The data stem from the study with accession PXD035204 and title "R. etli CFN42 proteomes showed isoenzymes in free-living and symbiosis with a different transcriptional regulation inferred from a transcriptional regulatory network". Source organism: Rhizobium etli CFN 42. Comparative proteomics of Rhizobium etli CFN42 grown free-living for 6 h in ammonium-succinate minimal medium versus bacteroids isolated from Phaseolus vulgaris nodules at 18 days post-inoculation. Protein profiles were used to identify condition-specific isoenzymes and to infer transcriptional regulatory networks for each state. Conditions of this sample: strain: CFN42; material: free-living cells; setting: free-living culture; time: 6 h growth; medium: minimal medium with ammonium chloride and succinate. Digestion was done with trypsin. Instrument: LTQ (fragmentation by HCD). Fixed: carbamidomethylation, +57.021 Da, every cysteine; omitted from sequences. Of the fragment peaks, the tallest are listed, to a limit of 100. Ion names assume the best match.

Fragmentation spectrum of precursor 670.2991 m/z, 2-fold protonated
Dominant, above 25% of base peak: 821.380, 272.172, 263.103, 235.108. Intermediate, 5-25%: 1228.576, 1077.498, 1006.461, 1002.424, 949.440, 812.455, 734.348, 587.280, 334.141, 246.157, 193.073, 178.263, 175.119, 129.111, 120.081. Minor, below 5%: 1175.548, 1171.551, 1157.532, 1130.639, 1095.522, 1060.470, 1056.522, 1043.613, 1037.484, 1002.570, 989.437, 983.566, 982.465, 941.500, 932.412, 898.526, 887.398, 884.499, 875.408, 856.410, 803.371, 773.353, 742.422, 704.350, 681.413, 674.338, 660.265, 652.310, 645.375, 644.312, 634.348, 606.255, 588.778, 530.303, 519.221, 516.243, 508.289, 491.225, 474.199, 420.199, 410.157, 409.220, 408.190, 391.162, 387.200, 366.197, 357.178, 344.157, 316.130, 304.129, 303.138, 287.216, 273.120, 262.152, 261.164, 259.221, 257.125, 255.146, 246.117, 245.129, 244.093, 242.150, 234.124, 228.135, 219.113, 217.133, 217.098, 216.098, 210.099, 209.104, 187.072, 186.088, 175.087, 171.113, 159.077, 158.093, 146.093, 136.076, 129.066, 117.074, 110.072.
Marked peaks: 272.172 y2 | 235.108 a2 | 263.103 b2 | 821.380 y7 | 1006.461 y9 | 1077.498 y10 | 734.348 y6 | 334.141 b3 | 587.280 y5 | 175.119 y1 | 120.081 Imm-F | 949.440 y8 | 391.162 b4 | 257.125 int AGQ | 186.088 int GQ | 989.437 y9-NH3 | 387.200 y3 | 516.243 y4 | 255.146 y2-NH3 | 129.066 int AG | 606.255 b6 | 932.412 y8-NH3 | 344.157 int AGQS | 219.113 int FA | 216.098 int QS | 273.120 int GQS | 316.130 b3-H2O | 1060.470 y10-NH3 | 491.225 a5 | 158.093 y1-NH3 | 803.371 y7-H2O | 519.221 b5
Rank 1: DFAGQSFAEDPR [firm]
Modified residues: none; Formula: C58H82N16O21; Calculated monoisotopic mass: 1338.5840 Da; Share of listed intensity explained: 64%; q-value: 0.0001; Stretches of unproven order: D1-F2